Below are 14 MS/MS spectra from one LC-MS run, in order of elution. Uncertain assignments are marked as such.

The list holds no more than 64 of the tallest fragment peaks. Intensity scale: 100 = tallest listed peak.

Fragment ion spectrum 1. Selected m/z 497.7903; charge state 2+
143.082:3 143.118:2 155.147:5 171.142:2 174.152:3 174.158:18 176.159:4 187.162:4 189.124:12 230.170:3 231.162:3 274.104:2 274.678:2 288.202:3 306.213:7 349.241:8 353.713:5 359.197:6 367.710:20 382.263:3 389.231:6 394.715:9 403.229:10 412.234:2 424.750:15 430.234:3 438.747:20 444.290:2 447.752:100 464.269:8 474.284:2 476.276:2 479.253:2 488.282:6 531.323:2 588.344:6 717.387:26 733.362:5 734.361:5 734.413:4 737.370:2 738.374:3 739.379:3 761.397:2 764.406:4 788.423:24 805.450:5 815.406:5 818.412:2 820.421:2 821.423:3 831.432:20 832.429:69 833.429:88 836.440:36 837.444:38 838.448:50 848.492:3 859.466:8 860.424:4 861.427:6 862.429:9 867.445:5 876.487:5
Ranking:
- [+304.2071]-RSGEAAV picked at isotope +1 (confidence 75%)
Measured neutral mass: 993.566 Da (M+1 peak)
Interpreted peaks: 717.387 -> b(4)-NH3; 788.423 -> b(5)-NH3; 367.710 -> b(4)++; 438.747 -> b(6)++; 189.124 -> y(2); 403.229 -> b(5)++; 394.715 -> b(5)-NH3++; 859.466 -> b(6)-NH3; 488.282 -> p-H2O++; 359.197 -> b(4)-NH3++; 588.344 -> b(3)-NH3; 876.487 -> b(6); 805.450 -> b(5); 734.413 -> b(4); 848.492 -> a(6); 430.234 -> b(6)-NH3++; 274.104 -> internal-SGE; 531.323 -> b(2)-NH3

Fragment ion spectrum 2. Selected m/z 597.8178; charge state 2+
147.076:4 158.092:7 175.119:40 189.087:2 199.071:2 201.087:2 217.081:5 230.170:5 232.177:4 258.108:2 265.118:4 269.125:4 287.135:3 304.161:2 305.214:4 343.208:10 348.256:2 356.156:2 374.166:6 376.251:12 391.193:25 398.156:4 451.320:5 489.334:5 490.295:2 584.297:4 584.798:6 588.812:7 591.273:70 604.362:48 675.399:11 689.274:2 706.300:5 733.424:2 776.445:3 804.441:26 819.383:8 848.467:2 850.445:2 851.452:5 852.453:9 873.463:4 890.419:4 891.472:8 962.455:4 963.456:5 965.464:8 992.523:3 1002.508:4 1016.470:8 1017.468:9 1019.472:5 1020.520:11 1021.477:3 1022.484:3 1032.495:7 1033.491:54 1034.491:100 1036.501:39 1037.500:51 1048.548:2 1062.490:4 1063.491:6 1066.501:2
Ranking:
- [+304.2071]-ALDAESER (confidence 99%)
Mass error: -0.2 ppm
Measured neutral mass: 1193.621 Da
Specificity: one end was not made by the enzyme
Interpreted peaks: 591.273 -> y(5); 604.362 -> b(3); 175.119 -> y(1); 804.441 -> b(5); 391.193 -> y(3); 376.251 -> b(1); 1020.520 -> b(7); 675.399 -> b(4); 819.383 -> y(7); 891.472 -> b(6); 158.092 -> y(1)-NH3; 588.812 -> p-H2O++; 374.166 -> y(3)-NH3; 706.300 -> y(6); 489.334 -> b(2); 217.081 -> internal-ES; 873.463 -> b(6)-H2O; 1002.508 -> b(7)-H2O; 305.214 -> cleaved tag; 287.135 -> y(2)-NH3; 776.445 -> a(5); 992.523 -> a(7); 689.274 -> y(6)-NH3; 348.256 -> a(1); 201.087 -> internal-AE; 189.087 -> internal-ES-CO; 304.161 -> y(2); 199.071 -> internal-ES-H2O

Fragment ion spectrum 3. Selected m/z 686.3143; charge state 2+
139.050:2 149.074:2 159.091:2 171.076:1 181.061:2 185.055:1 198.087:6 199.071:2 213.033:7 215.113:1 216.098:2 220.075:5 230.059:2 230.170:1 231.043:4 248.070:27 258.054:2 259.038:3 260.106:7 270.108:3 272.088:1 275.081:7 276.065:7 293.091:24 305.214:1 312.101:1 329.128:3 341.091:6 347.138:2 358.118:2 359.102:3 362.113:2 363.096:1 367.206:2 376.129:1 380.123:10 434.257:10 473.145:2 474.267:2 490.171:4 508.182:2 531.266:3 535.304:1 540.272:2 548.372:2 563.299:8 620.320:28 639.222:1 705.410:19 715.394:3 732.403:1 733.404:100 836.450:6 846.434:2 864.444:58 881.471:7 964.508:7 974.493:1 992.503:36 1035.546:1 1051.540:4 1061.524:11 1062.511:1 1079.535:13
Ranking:
- [+304.2071]-EEGLMQSC[+57.0215]N (confidence 99%)
Mass error: +0.7 ppm
Measured neutral mass: 1370.614 Da
Specificity: one end was not made by the enzyme
Interpreted peaks: 733.404 -> b(4); 864.444 -> b(5); 992.503 -> b(6); 620.320 -> b(3); 248.070 -> internal-SC[+57.0215]; 293.091 -> y(2); 705.410 -> a(4); 1079.535 -> b(7); 1061.524 -> b(7)-H2O; 434.257 -> b(1); 380.123 -> y(3); 563.299 -> b(2); 260.106 -> internal-MQ; 964.508 -> a(6); 276.065 -> y(2)-NH3; 275.081 -> y(2)-H2O; 836.450 -> a(5); 198.087 -> internal-QS-H2O; 220.075 -> internal-SC[+57.0215]-CO; 490.171 -> y(4)-H2O; 1051.540 -> a(7); 715.394 -> b(4)-H2O; 329.128 -> internal-MQS-H2O; 508.182 -> y(4); 230.059 -> internal-SC[+57.0215]-H2O; 846.434 -> b(5)-H2O; 216.098 -> internal-QS; 358.118 -> internal-QSC[+57.0215]-H2O; 347.138 -> internal-MQS; 362.113 -> y(3)-H2O; 639.222 -> y(5); 305.214 -> cleaved tag; 376.129 -> internal-QSC[+57.0215]; 1062.511 -> b(7)-NH3; 974.493 -> b(6)-H2O; 363.096 -> y(3)-NH3; 535.304 -> a(2)

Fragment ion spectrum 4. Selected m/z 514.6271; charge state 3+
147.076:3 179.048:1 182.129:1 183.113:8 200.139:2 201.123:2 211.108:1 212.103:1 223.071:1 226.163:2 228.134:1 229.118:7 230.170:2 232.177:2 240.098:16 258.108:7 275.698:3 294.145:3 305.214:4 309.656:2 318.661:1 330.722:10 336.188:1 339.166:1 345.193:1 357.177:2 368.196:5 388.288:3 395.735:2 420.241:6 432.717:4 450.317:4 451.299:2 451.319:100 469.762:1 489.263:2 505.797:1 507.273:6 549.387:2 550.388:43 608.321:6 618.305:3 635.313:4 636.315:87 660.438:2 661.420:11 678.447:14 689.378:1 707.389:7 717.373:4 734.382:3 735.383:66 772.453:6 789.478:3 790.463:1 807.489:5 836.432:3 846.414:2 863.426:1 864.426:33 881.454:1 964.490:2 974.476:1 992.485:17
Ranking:
- [+304.2071]-N[+0.9840]SEVEQVK[+304.2071] (confidence 99%)
Mass error: +0.1 ppm
Measured neutral mass: 1540.859 Da
Interpreted peaks: 451.319 -> y(1); 636.315 -> b(3); 735.383 -> b(4); 550.388 -> y(2); 864.426 -> b(5); 992.485 -> b(6); 240.098 -> internal-EQ-H2O; 678.447 -> y(3); 661.420 -> y(3)-NH3; 258.108 -> internal-EQ; 707.389 -> a(4); 229.118 -> internal-EV; 507.273 -> b(2); 420.241 -> b(1); 608.321 -> a(3); 807.489 -> y(4); 717.373 -> b(4)-H2O; 305.214 -> cleaved tag; 789.478 -> y(4)-H2O; 275.698 -> y(2)++; 618.305 -> b(3)-H2O; 836.432 -> a(5); 395.735 -> y(4)-NH3++; 200.139 -> internal-QV-CO; 226.163 -> y(1)++; 357.177 -> internal-VEQ; 660.438 -> y(3)-H2O; 201.123 -> internal-EV-CO; 964.490 -> a(6); 489.263 -> b(2)-H2O; 846.414 -> b(5)-H2O; 790.463 -> y(4)-NH3; 339.166 -> internal-VEQ-H2O; 974.476 -> b(6)-H2O; 211.108 -> internal-EV-H2O; 228.134 -> internal-QV

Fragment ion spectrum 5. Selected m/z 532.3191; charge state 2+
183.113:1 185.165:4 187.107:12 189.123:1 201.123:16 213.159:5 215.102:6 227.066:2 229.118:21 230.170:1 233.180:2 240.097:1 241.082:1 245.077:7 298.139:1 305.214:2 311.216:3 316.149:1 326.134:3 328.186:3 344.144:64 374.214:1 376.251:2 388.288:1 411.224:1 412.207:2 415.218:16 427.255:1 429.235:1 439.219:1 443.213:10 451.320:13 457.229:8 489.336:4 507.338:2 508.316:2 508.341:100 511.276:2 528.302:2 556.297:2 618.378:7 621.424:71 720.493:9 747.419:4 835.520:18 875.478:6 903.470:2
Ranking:
- VEDVLGK[+304.2071] (confidence 98%)
Mass error: -0.9 ppm
Measured neutral mass: 1062.624 Da
Interpreted peaks: 508.341 -> y(2); 621.424 -> y(3); 344.144 -> b(3); 229.118 -> b(2); 835.520 -> y(5); 201.123 -> a(2); 415.218 -> a(4); 451.320 -> y(1); 187.107 -> internal-DV-CO; 443.213 -> b(4); 720.493 -> y(4); 457.229 -> internal-EDVL; 245.077 -> internal-ED; 215.102 -> internal-DV; 213.159 -> internal-VL; 185.165 -> internal-VL-CO; 326.134 -> b(3)-H2O; 328.186 -> internal-DVL; 556.297 -> b(5); 528.302 -> a(5); 227.066 -> internal-ED-H2O; 305.214 -> cleaved tag; 316.149 -> a(3)

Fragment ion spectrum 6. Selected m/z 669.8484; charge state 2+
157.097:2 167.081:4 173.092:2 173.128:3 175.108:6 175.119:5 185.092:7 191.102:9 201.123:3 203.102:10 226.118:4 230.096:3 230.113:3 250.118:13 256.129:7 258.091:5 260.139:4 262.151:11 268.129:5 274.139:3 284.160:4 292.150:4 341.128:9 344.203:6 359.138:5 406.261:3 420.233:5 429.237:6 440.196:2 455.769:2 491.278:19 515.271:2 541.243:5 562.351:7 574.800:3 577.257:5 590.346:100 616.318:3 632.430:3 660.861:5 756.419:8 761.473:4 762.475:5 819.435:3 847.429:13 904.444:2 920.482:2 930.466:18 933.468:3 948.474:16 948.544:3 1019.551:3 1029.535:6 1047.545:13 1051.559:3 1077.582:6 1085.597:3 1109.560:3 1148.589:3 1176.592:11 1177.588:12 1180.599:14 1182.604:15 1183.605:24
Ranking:
- [+304.2071]-GEVPC[+57.0215]TVTTA (confidence 99%)
Mass error: +0.1 ppm
Measured neutral mass: 1337.682 Da
Specificity: one end was not made by the enzyme
Interpreted peaks: 590.346 -> b(3); 491.278 -> b(2); 930.466 -> b(6)-H2O; 948.474 -> b(6); 847.429 -> b(5); 1047.545 -> b(7); 203.102 -> internal-TT; 341.128 -> internal-PC[+57.0215]T-H2O; 191.102 -> y(2); 185.092 -> internal-TT-H2O; 562.351 -> a(3); 175.108 -> internal-TT-CO; 1029.535 -> b(7)-H2O; 258.091 -> internal-PC[+57.0215]; 359.138 -> internal-PC[+57.0215]T; 292.150 -> y(3); 201.123 -> internal-TV; 173.128 -> internal-TV-CO; 1148.589 -> b(8); 230.096 -> internal-PC[+57.0215]-CO; 1019.551 -> a(7); 274.139 -> y(3)-H2O; 819.435 -> a(5); 173.092 -> y(2)-H2O; 920.482 -> a(6)

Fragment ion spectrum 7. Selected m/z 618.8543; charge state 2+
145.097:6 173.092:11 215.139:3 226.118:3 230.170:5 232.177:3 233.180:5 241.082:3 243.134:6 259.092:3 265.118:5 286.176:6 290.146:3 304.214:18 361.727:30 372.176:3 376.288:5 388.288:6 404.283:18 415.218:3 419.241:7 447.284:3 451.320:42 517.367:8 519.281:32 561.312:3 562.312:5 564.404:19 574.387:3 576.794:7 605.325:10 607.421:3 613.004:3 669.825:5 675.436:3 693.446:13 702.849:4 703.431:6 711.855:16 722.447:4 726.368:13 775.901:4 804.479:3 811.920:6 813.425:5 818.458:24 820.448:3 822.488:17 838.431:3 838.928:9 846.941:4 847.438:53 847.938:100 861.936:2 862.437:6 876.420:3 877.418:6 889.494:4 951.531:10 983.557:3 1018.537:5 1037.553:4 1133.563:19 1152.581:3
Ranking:
- TALEEEIK[+304.2071] (confidence 99%)
Mass error: +0.5 ppm
Measured neutral mass: 1235.694 Da
Interpreted peaks: 451.320 -> y(1); 564.404 -> y(2); 822.488 -> y(4); 693.446 -> y(3); 173.092 -> b(2); 951.531 -> y(5); 145.097 -> a(2); 286.176 -> b(3); 804.479 -> y(4)-H2O; 675.436 -> y(3)-H2O; 415.218 -> b(4); 372.176 -> internal-LEE

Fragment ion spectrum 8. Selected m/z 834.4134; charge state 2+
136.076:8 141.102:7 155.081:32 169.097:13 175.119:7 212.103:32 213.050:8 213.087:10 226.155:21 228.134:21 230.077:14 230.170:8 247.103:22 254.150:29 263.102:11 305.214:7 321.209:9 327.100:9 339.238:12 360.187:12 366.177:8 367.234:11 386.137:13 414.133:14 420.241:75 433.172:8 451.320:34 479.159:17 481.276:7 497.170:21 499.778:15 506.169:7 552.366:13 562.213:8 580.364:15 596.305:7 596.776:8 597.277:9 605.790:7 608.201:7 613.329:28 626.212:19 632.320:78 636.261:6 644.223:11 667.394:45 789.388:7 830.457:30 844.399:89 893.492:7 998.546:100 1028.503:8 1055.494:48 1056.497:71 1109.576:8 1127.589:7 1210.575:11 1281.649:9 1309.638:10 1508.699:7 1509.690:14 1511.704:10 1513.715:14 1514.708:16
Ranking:
- [+304.2071]-DPDPDPNPGVINN (confidence 99%)
Mass error: -0.0 ppm
Measured neutral mass: 1666.812 Da
Specificity: one end was not made by the enzyme
Interpreted peaks: 844.399 -> b(5); 632.320 -> b(3); 420.241 -> b(1); 1055.494 -> b(7); 254.150 -> internal-PGV; 613.329 -> y(6); 247.103 -> y(2); 230.077 -> y(2)-NH3; 360.187 -> y(3); 367.234 -> internal-PGVI; 366.177 -> internal-PNPG; 481.276 -> internal-PGVIN; 305.214 -> cleaved tag; 596.305 -> y(6)-NH3; 636.261 -> internal-PDPDPN

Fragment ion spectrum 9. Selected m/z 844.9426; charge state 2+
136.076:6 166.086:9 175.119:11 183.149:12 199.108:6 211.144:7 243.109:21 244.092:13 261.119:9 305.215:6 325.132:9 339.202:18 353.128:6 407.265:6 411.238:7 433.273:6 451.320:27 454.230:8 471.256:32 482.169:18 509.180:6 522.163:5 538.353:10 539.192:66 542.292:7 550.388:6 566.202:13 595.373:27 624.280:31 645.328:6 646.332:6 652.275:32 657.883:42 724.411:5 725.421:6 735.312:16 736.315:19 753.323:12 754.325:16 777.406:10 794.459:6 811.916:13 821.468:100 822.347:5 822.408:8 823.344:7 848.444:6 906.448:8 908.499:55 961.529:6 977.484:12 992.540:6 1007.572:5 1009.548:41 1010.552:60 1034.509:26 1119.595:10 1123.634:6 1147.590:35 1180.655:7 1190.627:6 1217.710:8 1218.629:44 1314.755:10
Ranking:
- [+304.2071]-QNTEEAGLAPLQN (confidence 99%)
Mass error: +0.3 ppm
Measured neutral mass: 1687.871 Da
Specificity: one end was not made by the enzyme
Interpreted peaks: 1218.629 -> b(9); 1147.590 -> b(8); 471.256 -> y(4); 1034.509 -> b(7); 243.109 -> y(2)-H2O; 244.092 -> y(2)-NH3; 977.484 -> b(6); 1119.595 -> a(8); 777.406 -> b(4); 261.119 -> y(2); 906.448 -> b(5); 454.230 -> y(4)-NH3; 542.292 -> y(5); 305.215 -> cleaved tag; 1190.627 -> a(9); 433.273 -> b(1)

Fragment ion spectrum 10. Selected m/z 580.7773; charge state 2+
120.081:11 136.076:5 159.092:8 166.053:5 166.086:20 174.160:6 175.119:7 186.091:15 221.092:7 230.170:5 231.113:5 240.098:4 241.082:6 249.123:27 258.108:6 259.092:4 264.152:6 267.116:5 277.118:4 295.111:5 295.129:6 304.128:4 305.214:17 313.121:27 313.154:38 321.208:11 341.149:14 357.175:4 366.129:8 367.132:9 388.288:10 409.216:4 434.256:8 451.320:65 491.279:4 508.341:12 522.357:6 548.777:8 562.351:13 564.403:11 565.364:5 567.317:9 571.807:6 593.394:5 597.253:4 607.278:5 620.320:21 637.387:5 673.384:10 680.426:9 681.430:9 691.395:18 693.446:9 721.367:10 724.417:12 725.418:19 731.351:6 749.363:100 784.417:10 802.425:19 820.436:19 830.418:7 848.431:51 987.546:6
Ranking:
- [+304.2071]-EGEEVM[+15.9949]F (confidence 99%)
Mass error: +0.7 ppm
Measured neutral mass: 1159.540 Da
Specificity: one end was not made by the enzyme
Interpreted peaks: 749.363 -> b(4); 848.431 -> b(5); 313.121 -> y(2); 249.123 -> y(2)-CH4SO; 620.320 -> b(3); 166.086 -> y(1); 820.436 -> a(5); 305.214 -> cleaved tag; 120.081 -> imm(F); 721.367 -> a(4); 434.256 -> b(1); 548.777 -> p-CH4SO++; 830.418 -> b(5)-H2O; 731.351 -> b(4)-H2O; 295.111 -> y(2)-H2O; 491.279 -> b(2)

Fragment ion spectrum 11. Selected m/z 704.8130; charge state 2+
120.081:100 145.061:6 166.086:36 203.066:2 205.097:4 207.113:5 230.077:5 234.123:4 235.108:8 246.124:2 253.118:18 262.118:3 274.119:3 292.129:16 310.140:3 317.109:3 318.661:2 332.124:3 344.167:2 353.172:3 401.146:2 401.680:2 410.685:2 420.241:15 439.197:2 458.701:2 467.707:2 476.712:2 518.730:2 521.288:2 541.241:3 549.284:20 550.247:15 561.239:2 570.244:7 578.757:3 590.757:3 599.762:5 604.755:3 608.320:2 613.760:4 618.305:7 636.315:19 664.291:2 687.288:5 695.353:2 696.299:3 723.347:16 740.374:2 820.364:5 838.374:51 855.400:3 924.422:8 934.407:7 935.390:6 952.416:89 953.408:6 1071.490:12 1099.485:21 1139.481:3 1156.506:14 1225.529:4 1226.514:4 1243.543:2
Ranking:
- [+304.2071]-DESSDNFGSF (confidence 99%)
Mass error: -0.0 ppm
Measured neutral mass: 1407.611 Da
Specificity: one end was not made by the enzyme
Interpreted peaks: 120.081 -> imm(F); 952.416 -> b(6); 838.374 -> b(5); 166.086 -> y(1); 1099.485 -> b(7); 549.284 -> b(2); 636.315 -> b(3); 253.118 -> y(2); 723.347 -> b(4); 292.129 -> y(3)-H2O; 420.241 -> b(1); 1156.506 -> b(8); 1071.490 -> a(7); 924.422 -> a(6); 235.108 -> y(2)-H2O; 618.305 -> b(3)-H2O; 934.407 -> b(6)-H2O; 145.061 -> internal-GS; 935.390 -> b(6)-NH3; 230.077 -> internal-DN; 820.364 -> b(5)-H2O; 205.097 -> internal-FG; 1225.529 -> b(9)-H2O; 234.123 -> internal-NF-CO; 1226.514 -> b(9)-NH3; 310.140 -> y(3); 317.109 -> internal-SDN; 1139.481 -> b(8)-NH3; 696.299 -> p-NH3++; 262.118 -> internal-NF; 203.066 -> internal-SD; 439.197 -> y(4)-H2O; 695.353 -> a(4); 521.288 -> a(2); 608.320 -> a(3); 1243.543 -> b(9)

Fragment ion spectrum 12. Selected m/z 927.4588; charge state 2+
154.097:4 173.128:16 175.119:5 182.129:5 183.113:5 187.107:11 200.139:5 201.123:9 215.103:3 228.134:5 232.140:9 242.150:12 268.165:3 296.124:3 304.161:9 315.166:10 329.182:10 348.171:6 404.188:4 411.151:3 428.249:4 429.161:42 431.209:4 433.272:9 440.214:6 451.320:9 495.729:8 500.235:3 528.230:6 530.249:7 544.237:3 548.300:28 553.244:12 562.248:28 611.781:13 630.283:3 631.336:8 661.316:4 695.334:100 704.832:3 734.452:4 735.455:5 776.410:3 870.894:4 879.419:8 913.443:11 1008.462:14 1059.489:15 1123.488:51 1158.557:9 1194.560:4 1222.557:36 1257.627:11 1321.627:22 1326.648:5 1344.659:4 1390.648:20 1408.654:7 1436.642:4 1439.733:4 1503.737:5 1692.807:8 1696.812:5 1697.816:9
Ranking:
- [+304.2071]-QDM[+15.9949]PSEDVVSLQVS (confidence 99%)
Mass error: -1.0 ppm
Measured neutral mass: 1852.903 Da
Specificity: one end was not made by the enzyme
Interpreted peaks: 695.334 -> b(3); 1123.488 -> b(7); 429.161 -> internal-PSED; 1222.557 -> b(8); 548.300 -> b(2); 1321.627 -> b(9); 1390.648 -> b(10)-H2O; 173.128 -> internal-SL-CO; 1059.489 -> b(7)-CH4SO; 1008.462 -> b(6); 242.150 -> internal-LQ; 187.107 -> y(2)-H2O; 1257.627 -> b(9)-CH4SO; 315.166 -> y(3)-H2O; 329.182 -> internal-SLQ; 433.272 -> b(1); 1158.557 -> b(8)-CH4SO; 201.123 -> internal-SL; 879.419 -> b(5); 631.336 -> b(3)-CH4SO; 1408.654 -> b(10); 528.230 -> internal-PSEDV; 1503.737 -> b(11)-H2O; 200.139 -> internal-QV-CO; 183.113 -> internal-SL-H2O; 228.134 -> internal-QV; 1344.659 -> b(10)-CH4SO; 428.249 -> y(4)-H2O; 1194.560 -> a(8); 215.103 -> internal-DV

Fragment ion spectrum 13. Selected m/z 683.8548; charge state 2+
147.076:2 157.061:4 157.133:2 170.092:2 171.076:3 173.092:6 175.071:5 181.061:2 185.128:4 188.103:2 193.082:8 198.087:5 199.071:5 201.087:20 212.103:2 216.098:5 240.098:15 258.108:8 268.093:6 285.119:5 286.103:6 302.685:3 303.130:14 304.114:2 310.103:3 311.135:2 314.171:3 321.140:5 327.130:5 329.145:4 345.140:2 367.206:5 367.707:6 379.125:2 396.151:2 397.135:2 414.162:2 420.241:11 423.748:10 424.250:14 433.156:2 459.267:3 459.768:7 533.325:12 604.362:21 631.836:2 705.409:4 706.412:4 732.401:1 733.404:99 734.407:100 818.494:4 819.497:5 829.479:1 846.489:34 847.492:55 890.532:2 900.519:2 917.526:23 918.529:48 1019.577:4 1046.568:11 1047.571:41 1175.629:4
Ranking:
- [+304.2071]-DLAELAEQSS (confidence 99%)
Mass error: +0.2 ppm
Measured neutral mass: 1365.695 Da
Specificity: one end was not made by the enzyme
Interpreted peaks: 733.404 -> b(4); 846.489 -> b(5); 917.526 -> b(6); 604.362 -> b(3); 303.130 -> y(3)-H2O; 533.325 -> b(2); 420.241 -> b(1); 1046.568 -> b(7); 193.082 -> y(2); 321.140 -> y(3); 175.071 -> y(2)-H2O; 327.130 -> internal-EQS-H2O; 329.145 -> internal-AEQ; 705.409 -> a(4); 818.494 -> a(5); 314.171 -> internal-LAE; 304.114 -> y(3)-NH3; 311.135 -> internal-AEQ-H2O; 345.140 -> internal-EQS; 433.156 -> y(4)-NH3

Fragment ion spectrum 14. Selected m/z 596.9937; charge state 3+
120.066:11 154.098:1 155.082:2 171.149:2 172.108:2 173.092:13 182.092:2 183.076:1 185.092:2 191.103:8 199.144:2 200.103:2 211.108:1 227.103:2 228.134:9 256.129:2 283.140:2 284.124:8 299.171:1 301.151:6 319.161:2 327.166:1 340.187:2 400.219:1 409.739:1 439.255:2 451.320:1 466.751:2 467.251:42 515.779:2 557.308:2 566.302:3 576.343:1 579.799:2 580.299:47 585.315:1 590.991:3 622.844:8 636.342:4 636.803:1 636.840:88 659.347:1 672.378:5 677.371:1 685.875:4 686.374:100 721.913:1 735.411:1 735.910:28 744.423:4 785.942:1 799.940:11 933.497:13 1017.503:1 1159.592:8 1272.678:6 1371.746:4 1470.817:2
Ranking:
- [+304.2071]-RDIEDPEIVVQAT (confidence 99%)
Mass error: +0.2 ppm
Measured neutral mass: 1787.959 Da
Specificity: one end was not made by the enzyme
Interpreted peaks: 686.374 -> b(9)++; 636.840 -> b(8)++; 580.299 -> b(7)++; 467.251 -> b(5)++; 735.910 -> b(10)++; 933.497 -> b(5); 173.092 -> y(2)-H2O; 799.940 -> b(11)++; 120.066 -> y(1); 228.134 -> internal-VQ; 1159.592 -> b(7); 191.103 -> y(2); 301.151 -> y(3)-H2O; 1272.678 -> b(8); 1371.746 -> b(9); 590.991 -> p-H2O+++; 200.103 -> internal-QA; 171.149 -> internal-VV-CO; 340.187 -> internal-PEI; 515.779 -> b(6)++; 172.108 -> internal-QA-CO; 439.255 -> internal-PEIV; 319.161 -> y(3); 1470.817 -> b(10); 227.103 -> internal-PE; 199.144 -> internal-VV; 299.171 -> internal-VQA; 576.343 -> b(2); 409.739 -> b(4)++; 400.219 -> y(4)-H2O; 677.371 -> b(9)-H2O++

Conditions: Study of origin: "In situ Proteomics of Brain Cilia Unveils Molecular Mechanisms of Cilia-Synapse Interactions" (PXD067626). The biological material was derived from Mus musculus. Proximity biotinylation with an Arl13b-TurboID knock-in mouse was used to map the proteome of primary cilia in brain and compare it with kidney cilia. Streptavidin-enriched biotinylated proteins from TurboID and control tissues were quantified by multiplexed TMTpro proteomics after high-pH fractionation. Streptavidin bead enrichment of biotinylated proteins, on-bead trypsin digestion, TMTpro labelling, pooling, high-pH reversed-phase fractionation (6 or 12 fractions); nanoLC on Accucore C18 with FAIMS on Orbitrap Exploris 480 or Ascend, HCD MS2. The sample: extract: streptavidin-enriched biotinylated proteins; fraction: fraction 1. The protease here was trypsin. The data were collected using HCD fragmentation.